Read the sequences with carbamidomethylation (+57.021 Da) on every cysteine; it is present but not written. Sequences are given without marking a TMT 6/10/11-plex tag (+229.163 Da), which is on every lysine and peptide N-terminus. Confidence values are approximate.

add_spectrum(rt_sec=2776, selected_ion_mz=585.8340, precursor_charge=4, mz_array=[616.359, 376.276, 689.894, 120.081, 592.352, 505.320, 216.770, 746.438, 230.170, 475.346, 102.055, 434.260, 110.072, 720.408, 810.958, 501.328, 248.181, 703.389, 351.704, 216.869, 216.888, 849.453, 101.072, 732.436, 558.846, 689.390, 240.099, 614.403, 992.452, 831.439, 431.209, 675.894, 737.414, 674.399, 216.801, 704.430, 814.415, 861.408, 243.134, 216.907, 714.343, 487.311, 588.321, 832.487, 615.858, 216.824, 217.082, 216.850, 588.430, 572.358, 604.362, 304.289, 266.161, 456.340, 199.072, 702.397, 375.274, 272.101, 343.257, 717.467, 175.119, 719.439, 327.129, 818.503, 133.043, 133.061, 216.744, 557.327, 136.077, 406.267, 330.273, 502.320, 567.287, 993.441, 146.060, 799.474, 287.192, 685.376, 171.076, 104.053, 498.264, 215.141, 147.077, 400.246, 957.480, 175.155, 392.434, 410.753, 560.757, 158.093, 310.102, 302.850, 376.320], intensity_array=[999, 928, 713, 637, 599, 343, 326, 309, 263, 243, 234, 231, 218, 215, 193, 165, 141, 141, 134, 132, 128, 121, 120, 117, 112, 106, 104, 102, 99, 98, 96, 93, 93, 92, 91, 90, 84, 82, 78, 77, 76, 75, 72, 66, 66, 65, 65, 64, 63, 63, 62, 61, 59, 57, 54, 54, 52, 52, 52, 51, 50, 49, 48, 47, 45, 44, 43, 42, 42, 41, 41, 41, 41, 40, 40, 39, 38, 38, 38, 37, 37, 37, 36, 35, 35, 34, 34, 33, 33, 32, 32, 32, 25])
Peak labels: 376.28 = y(1), 505.32 = y(2), 592.35 = y(3), 720.41 = y(4), 849.45 = y(5), 685.38 = y(13) 3+, 287.19 = b(1), 434.26 = b(2), 501.33 = b(5) 2+, 558.85 = b(6) 2+, 616.36 = b(7) 2+, 689.89 = b(8) 2+, 746.44 = b(9) 2+, 810.96 = b(10) 2+, 487.31 = y(2)-H2O, 702.40 = y(4)-H2O, 703.39 = y(4)-NH3, 351.70 = y(4)-H2O 2+, 831.44 = y(5)-H2O, 406.27 = a(2), 199.07 = internal-SE-H2O, 215.14 = internal-LE-CO, 217.08 = internal-SE, 243.13 = internal-LE, 588.32 = internal-KDD, 101.07 = imm(Q), 102.06 = imm(E), 120.08 = imm(F), 230.17 = whole tag
Best hit: GFPIKDDFLEQSEK
Probability correct: 0.99
Not ruled out: none
PTMs: only the fixed ones
Elemental formula: C99[13C]12H173N20[15N]3O31
Calculated monoisotopic mass: 2339.2981 Da
Precursor mass error: +3.7 ppm
Intensity explained: 61%
Bonds covered: 11 of 13
Species: Rattus norvegicus
Observed mass: 2339.307 Da
Residues the ladder does not order: P3-K5
Probably co-isolated: HMSEFMQCNLDELVK, 4+, precursor 585.55. Ions: 475.35 = y(2), 588.43 = y(3), 714.34 = b(4), 717.47 = y(4), 992.45 = b(6)

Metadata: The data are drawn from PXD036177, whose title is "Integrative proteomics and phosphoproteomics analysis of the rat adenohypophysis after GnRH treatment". Species sampled: Rattus norvegicus. Experimental condition: material: adenohypophysis; multiplexed conditions: negative control and GnRH (gonadorelin) treated. The sample was digested using trypsin. Acquired on Q Exactive HF with HCD.